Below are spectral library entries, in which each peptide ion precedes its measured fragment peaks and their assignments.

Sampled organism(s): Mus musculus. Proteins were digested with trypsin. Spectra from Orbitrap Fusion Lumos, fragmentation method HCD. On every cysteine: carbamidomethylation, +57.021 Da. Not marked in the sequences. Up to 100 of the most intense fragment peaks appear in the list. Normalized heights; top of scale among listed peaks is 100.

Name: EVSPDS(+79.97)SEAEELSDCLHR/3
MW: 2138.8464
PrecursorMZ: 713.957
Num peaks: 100
157.096 11 int SP-CO
167.082 5 int SP-H2O
175.118 32 y1
178.231 11
182.129 9
183.112 34
185.092 9 int SP
195.112 5
200.102 15
200.139 16
201.087 8 int EA
201.123 65 a2
211.107 17 b2-H2O
212.104 9
213.086 9 int PD
215.139 8
228.098 6
228.135 9
229.117 14 b2
240.132 6
241.082 9
244.165 9
246.110 6
258.108 14
271.141 6
282.109 7
283.140 8
298.140 15 b3-H2O
312.178 18 y2
329.144 11
338.181 5
339.167 15
341.218 18
369.139 12
378.267 6
382.211 6
394.179 17 y6++
425.263 9 y3
456.257 7
468.212 15
500.260 7
516.242 7
538.263 11
539.253 15
556.267 8
564.286 9
569.217 11
576.248 8
576.586 14
585.294 22 y4
596.155 6
599.352 6
608.908 32 y15+++
613.340 13
615.287 7 y10++
637.917 11 y16+++
645.004 5
669.352 6
670.342 7
686.343 9
689.581 7
689.852 6
698.250 5
700.319 25 y5
708.310 9
723.324 6 y12++
728.365 13
738.343 6
747.360 7
757.383 8
757.826 12 y13-H3PO4++
758.348 12
779.406 7
780.396 8
780.719 7
785.292 8
787.352 100 y6
797.406 14
800.409 5
815.348 18 y14-H3PO4++
827.300 7
845.910 10
854.870 7
855.358 8
863.872 35 y15-H3PO4++
865.419 13
900.438 43 y7
907.389 12 y16-H3PO4++
908.423 7
910.484 6
912.864 9 y15++
914.336 9
925.276 11
1011.472 9 y8-H2O
1029.473 28 y8
1158.515 19 y9
1229.554 19 y10
1230.536 8
1358.600 7 y11
1359.635 7
Certainty: highly likely
Close rivals: EVSPDSS(+79.97)EAEELSDCLHR (less likely)